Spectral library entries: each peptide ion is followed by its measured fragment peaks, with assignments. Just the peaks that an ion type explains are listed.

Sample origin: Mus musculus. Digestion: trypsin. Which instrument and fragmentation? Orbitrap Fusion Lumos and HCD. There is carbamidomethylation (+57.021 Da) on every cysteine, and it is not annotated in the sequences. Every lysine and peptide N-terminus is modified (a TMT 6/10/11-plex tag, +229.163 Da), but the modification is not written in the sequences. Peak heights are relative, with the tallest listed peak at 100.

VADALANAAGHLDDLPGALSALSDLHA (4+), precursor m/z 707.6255
155.081 7 int(PG)
209.103 3 y2-H2O+
226.119 8 int(PGA)
227.114 22 y2+
251.150 6 int(HL)
340.198 5 y3+
453.209 3 int(SDLH)
481.204 5 int(HLDD)
515.303 10 b3+
542.257 9 y5+
586.340 11 b4+
610.833 19 b11++
637.330 3 y6-H2O+
655.341 9 y6+
667.375 10 b12++
699.424 12 b5+
724.889 14 b13++
726.378 7 y7+
770.461 9 b6+
773.397 6 b14-H2O++
773.891 6 b14-NH3++
782.402 100 b14++
813.410 15 y8+
829.938 4 b15-H2O++
838.943 43 b15++
884.503 7 b7+
915.980 17 b17++
926.493 3 y9+
951.499 6 b18++
955.540 10 b8+
1026.577 13 b9+
1083.598 20 b10+
Confidence: almost certain, 99%